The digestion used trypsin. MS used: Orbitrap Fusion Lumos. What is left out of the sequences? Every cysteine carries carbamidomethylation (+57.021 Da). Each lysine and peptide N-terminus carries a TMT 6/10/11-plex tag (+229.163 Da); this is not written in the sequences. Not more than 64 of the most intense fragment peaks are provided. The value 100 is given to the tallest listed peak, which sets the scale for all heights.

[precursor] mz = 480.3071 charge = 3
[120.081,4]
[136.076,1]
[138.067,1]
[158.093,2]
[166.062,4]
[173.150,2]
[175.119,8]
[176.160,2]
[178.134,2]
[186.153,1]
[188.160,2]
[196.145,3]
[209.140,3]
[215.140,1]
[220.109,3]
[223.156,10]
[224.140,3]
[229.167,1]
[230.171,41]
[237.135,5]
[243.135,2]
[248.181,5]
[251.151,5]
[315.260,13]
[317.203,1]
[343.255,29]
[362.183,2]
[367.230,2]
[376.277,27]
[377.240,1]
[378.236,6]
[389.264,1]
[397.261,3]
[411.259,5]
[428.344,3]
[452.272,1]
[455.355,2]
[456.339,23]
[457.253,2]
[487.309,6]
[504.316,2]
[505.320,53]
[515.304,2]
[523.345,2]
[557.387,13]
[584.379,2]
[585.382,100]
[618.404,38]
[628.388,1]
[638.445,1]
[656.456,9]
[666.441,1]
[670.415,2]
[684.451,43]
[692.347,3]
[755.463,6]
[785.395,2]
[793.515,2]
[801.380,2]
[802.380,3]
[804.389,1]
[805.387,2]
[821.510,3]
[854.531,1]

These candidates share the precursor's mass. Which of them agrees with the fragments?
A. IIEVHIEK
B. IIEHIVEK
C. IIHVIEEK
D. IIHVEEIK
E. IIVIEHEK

Choice A (IIEVHIEK).

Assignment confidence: confident, 99%
Peak annotations: 209.14 (internal-VH-CO) | 215.14 (internal-IE-CO) | 223.16 (internal-HI-CO) | 230.17 (whole tag) | 237.14 (internal-VH) | 243.14 (internal-IE) | 251.15 (internal-HI) | 315.26 (a1) | 343.26 (b1) | 376.28 (y1) | 378.24 (y4²⁺) | 411.26 (b5²⁺) | 428.34 (a2) | 456.34 (b2) | 487.31 (y2-H2O) | 505.32 (y2) | 557.39 (a3) | 585.38 (b3) | 618.40 (y3) | 656.46 (a4) | 666.44 (b4-H2O) | 684.45 (b4) | 755.46 (y4) | 793.52 (a5) | 821.51 (b5) | 854.53 (y5)